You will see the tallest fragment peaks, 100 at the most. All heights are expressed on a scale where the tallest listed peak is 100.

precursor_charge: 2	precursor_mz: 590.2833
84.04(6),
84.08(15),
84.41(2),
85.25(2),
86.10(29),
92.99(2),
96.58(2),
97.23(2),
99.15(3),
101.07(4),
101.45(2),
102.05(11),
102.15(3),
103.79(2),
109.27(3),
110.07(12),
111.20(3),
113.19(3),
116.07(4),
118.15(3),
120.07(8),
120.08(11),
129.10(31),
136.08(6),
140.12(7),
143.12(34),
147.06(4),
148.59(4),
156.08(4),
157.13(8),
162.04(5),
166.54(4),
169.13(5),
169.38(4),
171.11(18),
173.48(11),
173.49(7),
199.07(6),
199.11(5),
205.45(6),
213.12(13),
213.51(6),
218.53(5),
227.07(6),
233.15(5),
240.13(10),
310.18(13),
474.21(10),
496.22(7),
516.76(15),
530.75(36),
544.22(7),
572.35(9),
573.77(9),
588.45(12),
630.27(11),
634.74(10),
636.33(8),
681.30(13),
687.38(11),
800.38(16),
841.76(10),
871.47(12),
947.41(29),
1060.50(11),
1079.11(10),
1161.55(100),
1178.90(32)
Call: GLEDEQKM[Oxidation]LT [0.95]
Modifications: oxidation on M8
Chemical formula: C48H82N12O20S
Bond coverage: 5 of 9
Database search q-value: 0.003
Measured neutral mass: 1178.552 Da
Order taken from the database: G1-L2, E3-E5, Q6-K7
Labelled peaks: 84.04 (E-H2O immonium); 84.08 (K-NH3 immonium); 86.10 (L/I immonium); 101.07 (Q immonium); 102.05 (y1-H2O); 120.07 (y1); 143.12 (a2); 171.11 (b2); 233.15 (y2); 474.21 (b8++); 496.22 (y8-H2O++); 530.75 (b9++); 544.22 (b5); 636.33 (y5); 800.38 (b7); 947.41 (b8); 1060.50 (b9)

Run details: Derived from Homo sapiens. Sample details: run type: fraction series; strain: SK-N-MC expressing HLA-A*02:01; material: cells; health: Ewing sarcoma; treatment: untreated; extract: HLA class I peptides (bb7.2 immunoprecipitation); fraction: 6. Enzyme: none (no digestion step). The experiment used Orbitrap Fusion as its mass spectrometer.